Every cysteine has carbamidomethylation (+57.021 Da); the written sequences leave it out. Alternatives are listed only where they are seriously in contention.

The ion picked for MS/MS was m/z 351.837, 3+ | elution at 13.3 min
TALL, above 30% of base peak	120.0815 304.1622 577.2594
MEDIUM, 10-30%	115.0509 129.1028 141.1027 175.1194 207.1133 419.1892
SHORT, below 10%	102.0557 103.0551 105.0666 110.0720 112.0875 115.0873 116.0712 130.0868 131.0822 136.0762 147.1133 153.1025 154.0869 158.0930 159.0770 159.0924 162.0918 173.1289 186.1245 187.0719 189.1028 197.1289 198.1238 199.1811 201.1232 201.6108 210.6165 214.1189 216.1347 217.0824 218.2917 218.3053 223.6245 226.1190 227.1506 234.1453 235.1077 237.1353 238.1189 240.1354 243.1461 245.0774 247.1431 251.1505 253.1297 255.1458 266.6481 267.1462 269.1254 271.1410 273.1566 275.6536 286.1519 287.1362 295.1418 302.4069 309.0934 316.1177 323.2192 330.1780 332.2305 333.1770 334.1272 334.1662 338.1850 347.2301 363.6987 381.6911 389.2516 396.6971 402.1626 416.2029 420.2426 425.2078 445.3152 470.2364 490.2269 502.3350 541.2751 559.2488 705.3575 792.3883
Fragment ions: 175.12 [y1]; 304.16 [y2]; 419.19 [y3]; 490.23 [y4]; 577.26 [y5]; 235.11 [b2]; 158.09 [y1-NH3]; 286.15 [y2-H2O]; 287.14 [y2-NH3]; 402.16 [y3-NH3]; 559.25 [y5-H2O]; 207.11 [a2]; 131.08 [int(SA-CO)]; 159.08 [int(SA)]; 187.07 [int(AD)]; 217.08 [int(DE-CO)]; 245.08 [int(DE)]; 330.18 [int(SK(gg))]; 102.06 [imm(E)]; 112.09 [imm(R-NH3)]; 120.08 [imm(F)]
Suggested sequence: FSK(gg)SADER [confident, 99%]
PTMs: a diglycine remnant of ubiquitin on K3 | Matched intensity: 55% | Bond coverage: 6 of 7 | Source protein: E3 ubiquitin-protein ligase AMFR (AMFR, Q9UKV5) | Residues: 571-578 | Species: Homo sapiens | Residues whose order the peaks leave open: F1-S2

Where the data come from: The sample derives from Homo sapiens. Sample conditions: strain: U2OS; material: cells; treatment: MG132 (proteasome inhibitor); dose: 10 µM; time: 4 h; medium: DMEM with 10% fetal bovine serum; extract: diGly (K-ε-GG) antibody enrichment; fraction: pool P2. Protease for the digest: trypsin. MS/MS on Q Exactive, fragmentation by HCD.